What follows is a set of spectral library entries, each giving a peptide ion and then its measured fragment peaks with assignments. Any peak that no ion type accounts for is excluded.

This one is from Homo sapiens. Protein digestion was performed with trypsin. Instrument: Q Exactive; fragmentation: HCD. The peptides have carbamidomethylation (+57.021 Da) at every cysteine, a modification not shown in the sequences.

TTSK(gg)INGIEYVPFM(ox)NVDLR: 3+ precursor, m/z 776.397
- 102.056:9 immonium E
- 120.081:23 immonium F
- 136.076:100 immonium Y
- 143.118:13 int GI-CO
- 169.134:6 int VP-CO
- 171.113:10 int GI
- 172.072:5 int NG
- 175.108:14 a2+
- 175.119:27 y1+
- 185.092:6 b2-H2O+
- 197.129:5 int VP
- 200.140:5 int IN-CO
- 203.103:17 b2+
- 215.140:10 int IE-CO
- 217.134:17 int PF-CO
- 228.134:6 int IN
- 243.134:4 int IE
- 245.129:10 int PF
- 265.119:11 int EY-CO
- 285.156:10 int ING
- 288.204:90 y2+
- 293.114:8 int EY
- 392.165:4 int PFM(ox)
- 403.231:5 y3+
- 414.200:4 int NGIE
- 472.255:8 y8-CH4SO++
- 504.254:32 y8++
- 616.345:10 y5+
- 645.360:6 b5+
- 720.302:6 int PFM(ox)NVD
- 763.380:9 y6+
- 816.419:6 b7+
- 846.449:8 y7-CH4SO+
- 910.444:6 y7+
- 929.506:6 b8+
- 943.503:78 y8-CH4SO+
- 1007.502:70 y8+
- 1058.552:12 b9+
Confidence: confident

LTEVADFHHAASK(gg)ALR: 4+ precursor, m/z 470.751
- 102.056:23 immonium E
- 110.072:80 immonium H
- 120.081:33 immonium F
- 175.119:49 y1+
- 187.072:12 int AD
- 187.145:87 a2+
- 197.129:38 b2-H2O+
- 203.103:82 int TE-CO
- 209.104:14 int HA
- 213.087:21 int TE-H2O
- 215.140:43 b2+
- 231.098:100 int TE
- 275.126:14 int HH
- 285.135:29 int FH
- 288.204:24 y2+
- 326.172:13 b3-H2O+
- 359.241:42 y3+
- 400.162:14 int DFH
- 484.276:32 y8++
- 552.807:27 y9++
- 626.339:28 y10++
- 683.854:23 y11++
- 688.412:23 y5+
- 719.374:73 y12++
- 759.450:35 y6+
- 768.907:46 y13++
- 830.486:65 y7+
- 967.545:59 y8+
Confidence: confident

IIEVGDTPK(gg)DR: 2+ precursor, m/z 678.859
- 175.119:14 y1+
- 199.181:100 a2+
- 201.124:14 int EV-CO
- 211.108:4 int EV-H2O
- 215.139:6 int IE-CO
- 227.176:63 b2+
- 229.119:4 int EV
- 243.134:12 int IE
- 274.105:4 int GDT
- 290.146:4 y2+
- 342.203:5 int IEV
- 356.219:41 b3+
- 442.715:4 y7-H2O++
- 629.339:34 y4+
- 730.386:44 y5+
- 845.411:13 y6+
- 902.435:54 y7+
- 1001.504:27 y8+
- 1112.537:6 y9-H2O+
- 1130.547:31 y9+
Confidence: confident

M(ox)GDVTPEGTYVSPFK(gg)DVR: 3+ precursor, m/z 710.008
- 120.081:7 immonium F
- 136.076:100 immonium Y
- 141.066:10 b2-CH4SO+
- 157.098:4 int SP-CO
- 171.113:4 int TP-CO
- 175.119:18 y1+
- 177.070:9 a2+
- 185.093:4 int SP
- 187.108:8 int VS
- 199.108:13 int TP
- 201.124:4 int VT
- 205.065:44 b2+
- 227.103:18 int PE
- 256.094:10 b3-CH4SO+
- 274.188:91 y2+
- 284.125:11 int PEG
- 302.081:4 b3-H2O+
- 320.092:45 b3+
- 355.161:5 b4-CH4SO+
- 385.173:11 int TPEG
- 389.216:10 y3+
- 391.165:12 a4+
- 419.161:10 b4+
- 438.241:28 y6++
- 456.212:5 b5-CH4SO+
- 481.758:13 y7++
- 502.197:17 b5-H2O+
- 520.209:14 b5+
- 548.236:6 int PEGTY
- 602.294:11 int PFK(gg)D
- 631.355:10 y4+
- 647.309:5 int PEGTYV
- 778.425:10 y5+
- 803.325:4 b8+
- 804.908:8 y13++
- 855.432:4 y14++
- 875.476:71 y6+
- 886.363:14 b9-H2O+
- 904.373:8 b9+
- 944.496:4 y7-H2O+
- 962.508:72 y7+
- 1049.428:3 b10-H2O+
- 1061.577:27 y8+
- 1067.438:4 b10+
- 1224.641:10 y9+
- 1382.704:5 y11+
Confidence: confident

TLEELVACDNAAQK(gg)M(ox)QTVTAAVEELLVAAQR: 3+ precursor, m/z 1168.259
- 101.072:6 immonium Q
- 175.119:30 y1+
- 187.145:58 a2+
- 197.129:8 b2-H2O+
- 201.124:5 int TV
- 213.160:5 int LV
- 215.139:51 b2+
- 241.083:7 int EE-H2O
- 243.134:22 int LE
- 259.093:31 int EE
- 276.102:5 int M(ox)Q
- 286.153:6 y2-NH3+
- 303.179:20 y2+
- 326.171:14 b3-H2O+
- 342.202:6 int ELV
- 344.182:28 b3+
- 354.166:13 int LEE-H2O
- 372.177:45 int LEE
- 374.216:56 y3+
- 390.182:6 int K(gg)M(ox)
- 445.254:100 y4+
- 455.215:21 b4-H2O+
- 461.146:5 int ACDN
- 471.247:7 int EELV
- 473.226:46 b4+
- 485.262:8 int LEEL
- 518.241:5 int QK(gg)M(ox)
- 544.322:59 y5+
- 558.315:13 a5+
- 568.300:28 b5-H2O+
- 586.310:32 b5+
- 657.407:40 y6+
- 667.368:14 b6-H2O+
- 685.379:17 b6+
- 738.407:8 b7-H2O+
- 756.419:8 b7+
- 770.490:22 y7+
- 899.534:24 y8+
- 1008.465:5 b17-H2O++
- 1028.577:43 y9+
- 1127.646:30 y10+
- 1198.682:34 y11+
- 1269.721:22 y12+
- 1370.769:32 y13+
- 1469.836:12 y14+
- 1570.878:7 y15+
- 1698.943:5 y16+
Confidence: confident

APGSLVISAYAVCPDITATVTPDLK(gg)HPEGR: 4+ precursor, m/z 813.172
- 110.072:13 immonium H
- 133.044:100 immonium C(cam)
- 136.076:93 immonium Y
- 143.119:14 int AV-CO
- 145.098:11 int TA-CO
- 171.113:11 int AV
- 173.093:16 int TA
- 173.129:13 int SL-CO
- 185.093:12 int PD-CO
- 201.124:22 int SL
- 213.087:95 int PD
- 232.141:27 y2+
- 260.107:16 int VC
- 298.176:23 int VTP
- 326.172:48 int PDI
- 355.198:28 int PGSL
- 373.118:40 int CPD
- 427.219:23 int PDIT
- 454.267:31 int PGSLV
- 458.238:85 y4+
- 475.764:12 y7++
- 486.202:13 int CPDI
- 498.259:12 int PDITA
- 525.306:17 b6+
- 567.352:28 int PGSLVI
- 581.804:70 y9++
- 595.295:46 y5+
- 599.308:10 int PDITAT
- 632.327:32 y10++
- 638.389:15 b7+
- 681.858:11 y11++
- 707.686:11 y18+++
- 732.386:35 y12++
- 767.906:27 y13++
- 778.450:15 b9-H2O+
- 796.460:38 b9+
- 809.421:10 y14-H2O++
- 818.428:39 y14++
- 837.433:16 y6+
- 950.521:27 y7+
- 959.524:33 b10+
- 972.007:10 y17-H2O++
- 981.010:38 y17++
- 1012.554:11 b11-H2O+
- 1030.559:44 b11+
- 1061.026:12 y18++
- 1129.631:17 b12+
- 1162.599:89 y9+
- 1263.646:48 y10+
- 1362.714:12 y11+
- 1463.768:17 y12+
Confidence: confident